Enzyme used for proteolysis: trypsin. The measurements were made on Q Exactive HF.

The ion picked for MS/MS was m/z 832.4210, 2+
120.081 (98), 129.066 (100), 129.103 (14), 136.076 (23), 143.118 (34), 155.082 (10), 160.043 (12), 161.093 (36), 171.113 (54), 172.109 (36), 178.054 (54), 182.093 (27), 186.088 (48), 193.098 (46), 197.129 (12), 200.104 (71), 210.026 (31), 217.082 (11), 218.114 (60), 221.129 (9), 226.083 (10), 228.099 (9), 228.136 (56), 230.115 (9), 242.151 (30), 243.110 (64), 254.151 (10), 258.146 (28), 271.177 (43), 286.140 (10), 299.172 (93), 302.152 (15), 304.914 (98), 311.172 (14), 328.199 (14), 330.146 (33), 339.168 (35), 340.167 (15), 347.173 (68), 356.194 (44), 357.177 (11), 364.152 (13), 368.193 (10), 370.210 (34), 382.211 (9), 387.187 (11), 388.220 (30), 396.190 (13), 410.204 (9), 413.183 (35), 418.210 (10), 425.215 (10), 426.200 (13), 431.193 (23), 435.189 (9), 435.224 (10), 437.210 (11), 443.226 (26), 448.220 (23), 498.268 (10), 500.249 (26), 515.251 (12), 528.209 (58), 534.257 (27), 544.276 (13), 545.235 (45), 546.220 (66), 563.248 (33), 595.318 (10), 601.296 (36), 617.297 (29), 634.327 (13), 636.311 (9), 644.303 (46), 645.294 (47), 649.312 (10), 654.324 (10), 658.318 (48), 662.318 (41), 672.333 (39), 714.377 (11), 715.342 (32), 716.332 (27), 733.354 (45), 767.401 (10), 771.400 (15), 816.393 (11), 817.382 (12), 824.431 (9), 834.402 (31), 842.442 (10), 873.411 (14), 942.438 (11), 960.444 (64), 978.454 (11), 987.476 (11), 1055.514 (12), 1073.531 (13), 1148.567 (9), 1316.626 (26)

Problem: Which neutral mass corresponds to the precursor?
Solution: 1662.827 Da, found by subtracting 1.00728 from the m/z and multiplying the difference by 2.

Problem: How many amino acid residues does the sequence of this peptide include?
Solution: Residue count: 18.

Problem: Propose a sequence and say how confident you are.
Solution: QAFTDVATGSLGQGLGAA
Certainty: 99%

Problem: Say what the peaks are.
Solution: 120.08 -> imm(F), 299.17 -> LGQ internal, 200.10 -> b2, 347.17 -> b3, 546.22 -> b5-NH3, 960.44 -> b10-H2O, 243.11 -> GQG internal, 218.11 -> y3, 228.14 -> GLG internal, 645.29 -> b6-NH3, 644.30 -> b6-H2O, 545.24 -> b5-H2O, 733.35 -> b7, 356.19 -> LGQG internal, 662.32 -> b6, 161.09 -> y2, 172.11 -> a2, 563.25 -> b5, 330.15 -> b3-NH3, 715.34 -> b7-H2O, 834.40 -> b8, 242.15 -> LGA internal, 388.22 -> y5, 258.15 -> GSL internal, 716.33 -> b7-NH3, 182.09 -> b2-H2O, 1316.63 -> b14-NH3, 448.22 -> b4, 431.19 -> b4-NH3, 873.41 -> b9-H2O, 1073.53 -> b11-H2O, 364.15 -> FTD internal, 817.38 -> b8-NH3, 816.39 -> b8-H2O, 387.19 -> TDVA internal, 978.45 -> b10, 286.14 -> DVA internal, 435.19 -> AFTD internal, 230.12 -> ATG internal, 1148.57 -> b12